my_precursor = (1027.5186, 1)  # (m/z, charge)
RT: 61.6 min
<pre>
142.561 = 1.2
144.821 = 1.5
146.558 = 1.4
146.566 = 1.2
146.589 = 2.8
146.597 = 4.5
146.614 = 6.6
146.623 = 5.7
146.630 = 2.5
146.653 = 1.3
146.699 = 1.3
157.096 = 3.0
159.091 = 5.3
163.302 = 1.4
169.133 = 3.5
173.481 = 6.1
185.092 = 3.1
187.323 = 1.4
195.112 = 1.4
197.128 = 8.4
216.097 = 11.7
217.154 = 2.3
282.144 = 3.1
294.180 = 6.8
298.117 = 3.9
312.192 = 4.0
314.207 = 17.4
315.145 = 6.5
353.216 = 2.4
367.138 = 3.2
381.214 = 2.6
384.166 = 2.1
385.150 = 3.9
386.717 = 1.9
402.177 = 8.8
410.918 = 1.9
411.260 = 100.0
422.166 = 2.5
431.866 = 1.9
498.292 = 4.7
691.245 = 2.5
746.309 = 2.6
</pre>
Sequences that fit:
1) SQWQSPPVV 99%
Modified residues: none | Molecular formula: C47H70N12O14 | Calculated mass: 1026.5134 Da | Explained intensity: 72% | Backbone bonds with an ion: 6 of 8 | Protein: Origin recognition complex subunit 3 (ORC3, Q9UBD5) | Position in protein: 208-216 | Measured neutral mass: 1026.511 Da | Stretches of unproven order: S1-Q2
Interpreted peaks:
ion	m/z
y(2)	217.15
y(3)	314.21
y(4)	411.26
y(5)	498.29
b(2)	216.10
b(3)	402.18
SP-CO internal	157.10
PV-CO internal	169.13
SP internal	185.09
PP internal	195.11
PV internal	197.13
SPP internal	282.14
PPV internal	294.18
QW internal	315.15
SPPV internal	381.21
imm. W	159.09

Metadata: The sample was prepared from Homo sapiens. Sample conditions: run type: fraction series; strain: SK-N-MC expressing HLA-A*02:01; material: cells; health: Ewing sarcoma; treatment: untreated; extract: HLA class I peptides (bb7.2 immunoprecipitation); fraction: 7. The analysis was done without digesting the sample with a protease. Acquisition instrument: Orbitrap Fusion.